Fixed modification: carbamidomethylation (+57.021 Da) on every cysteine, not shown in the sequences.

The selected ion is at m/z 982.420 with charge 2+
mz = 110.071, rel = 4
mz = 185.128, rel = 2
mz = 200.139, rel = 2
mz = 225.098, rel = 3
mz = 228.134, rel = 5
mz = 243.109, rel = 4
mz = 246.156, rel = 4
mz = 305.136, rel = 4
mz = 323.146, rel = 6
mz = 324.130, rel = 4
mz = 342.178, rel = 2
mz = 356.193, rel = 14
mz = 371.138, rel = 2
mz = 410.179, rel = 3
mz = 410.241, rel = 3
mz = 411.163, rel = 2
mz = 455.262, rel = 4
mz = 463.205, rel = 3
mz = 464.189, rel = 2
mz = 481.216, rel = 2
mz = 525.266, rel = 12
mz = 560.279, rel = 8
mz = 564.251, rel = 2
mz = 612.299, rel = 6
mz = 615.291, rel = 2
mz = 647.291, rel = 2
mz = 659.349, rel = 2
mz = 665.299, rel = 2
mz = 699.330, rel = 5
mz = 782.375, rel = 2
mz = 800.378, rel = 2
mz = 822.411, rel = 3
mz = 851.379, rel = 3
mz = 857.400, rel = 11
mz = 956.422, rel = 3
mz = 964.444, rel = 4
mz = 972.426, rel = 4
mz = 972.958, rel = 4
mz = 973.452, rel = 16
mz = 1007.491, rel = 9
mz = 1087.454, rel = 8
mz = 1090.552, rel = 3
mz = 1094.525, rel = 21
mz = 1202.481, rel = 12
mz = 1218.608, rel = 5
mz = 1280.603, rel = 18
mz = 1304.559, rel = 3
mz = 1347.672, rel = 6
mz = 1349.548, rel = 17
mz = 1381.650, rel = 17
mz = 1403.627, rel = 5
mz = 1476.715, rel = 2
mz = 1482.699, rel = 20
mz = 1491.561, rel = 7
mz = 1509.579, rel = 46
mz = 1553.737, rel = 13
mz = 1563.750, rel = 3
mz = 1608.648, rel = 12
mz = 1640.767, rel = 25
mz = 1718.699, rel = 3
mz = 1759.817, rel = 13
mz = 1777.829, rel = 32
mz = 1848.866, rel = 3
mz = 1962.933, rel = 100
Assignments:
y1 185.128
y4 525.266
y5 612.299
y6 699.330
y7 800.378
y8 857.400
y9 972.426
y10 1087.454
y11 1202.481
y12 1349.548
y13 1509.579
y14 1608.648
b2 228.134
b3 356.193
b4 455.262
b5 615.291
y13-18 1491.561
y15-18 1718.699
a2 200.139
int NQV 342.178
Call: LNQVCFDDDGTSSPQDR(+10) - 99%
Calculated monoisotopic mass: 1962.8253 Da; Share of listed intensity explained: 31%; Cleavages seen: 13 of 16; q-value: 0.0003; Organism: Homo sapiens

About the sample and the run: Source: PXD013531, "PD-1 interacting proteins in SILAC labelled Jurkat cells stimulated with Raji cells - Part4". Sampled organism(s): Homo sapiens. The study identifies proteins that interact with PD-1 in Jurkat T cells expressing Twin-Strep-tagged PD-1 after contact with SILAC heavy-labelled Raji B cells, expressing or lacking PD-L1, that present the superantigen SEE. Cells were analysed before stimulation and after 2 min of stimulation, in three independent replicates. Experimental condition: strain: Jurkat T cells with heavy-labelled Raji B cells; material: PD-1-OST affinity-purified complexes from cell lysate; extract: Strep-Tactin affinity purification. Enzymatic digestion was performed using trypsin. Spectra were acquired on Orbitrap Fusion Lumos. Multiply charged fragments may be listed at their singly charged m/z, since the data were charge-deconvoluted.